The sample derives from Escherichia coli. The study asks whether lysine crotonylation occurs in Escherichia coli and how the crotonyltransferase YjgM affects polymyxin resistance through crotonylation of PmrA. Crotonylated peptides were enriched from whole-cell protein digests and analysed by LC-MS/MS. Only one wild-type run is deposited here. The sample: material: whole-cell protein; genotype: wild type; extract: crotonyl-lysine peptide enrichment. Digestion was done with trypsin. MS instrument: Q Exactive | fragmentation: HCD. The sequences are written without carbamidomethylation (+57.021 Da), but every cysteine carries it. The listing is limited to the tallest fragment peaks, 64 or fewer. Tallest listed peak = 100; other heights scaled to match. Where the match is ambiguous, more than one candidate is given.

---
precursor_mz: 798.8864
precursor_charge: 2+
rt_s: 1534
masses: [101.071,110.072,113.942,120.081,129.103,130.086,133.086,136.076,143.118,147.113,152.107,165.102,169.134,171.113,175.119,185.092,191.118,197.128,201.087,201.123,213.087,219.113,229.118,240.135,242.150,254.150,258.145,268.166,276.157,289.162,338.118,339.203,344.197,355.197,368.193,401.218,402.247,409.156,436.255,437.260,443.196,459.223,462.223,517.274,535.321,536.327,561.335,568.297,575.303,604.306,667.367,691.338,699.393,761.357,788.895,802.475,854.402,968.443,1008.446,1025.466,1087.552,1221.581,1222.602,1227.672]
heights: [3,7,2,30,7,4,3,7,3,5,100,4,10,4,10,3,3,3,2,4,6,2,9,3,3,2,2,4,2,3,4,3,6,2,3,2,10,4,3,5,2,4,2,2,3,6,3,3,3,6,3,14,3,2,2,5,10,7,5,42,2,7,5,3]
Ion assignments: [(175.12, "y1 +R"), (289.16, "y2 +N"), (402.25, "y3 +L"), (517.27, "y4 +D"), (604.31, "y5 +S"), (691.34, "y6 +S"), (854.40, "y7 +Y"), (968.44, "y8 +N"), (1025.47, "y9 +G"), (1221.58, "y10 +K[Crotonyl]"), (229.12, "b2 +ID"), (1008.45, "y9-NH3"), (201.12, "a2"), (368.19, "internal-K[Crotonyl]GN"), (401.22, "internal-FK[Crotonyl]G"), (459.22, "internal-DFK[Crotonyl]"), (120.08, "F immonium"), (136.08, "Y immonium")]
Likeliest peptide: IDFK[Crotonyl]GNYSSDLNR
Match confidence: secure, 99%
Other contenders: nothing close
Modifications: crotonylation on K4
Formula: C70H105N19O24
Calculated monoisotopic mass: 1595.7580 Da
Mass error: +0.2 ppm
Protein match: Long-chain fatty acid transport protein (fadL, Q8XCN6)
Location: 258-270
Measured neutral mass: 1595.758 Da
Order not shown by the fragments: I1-D2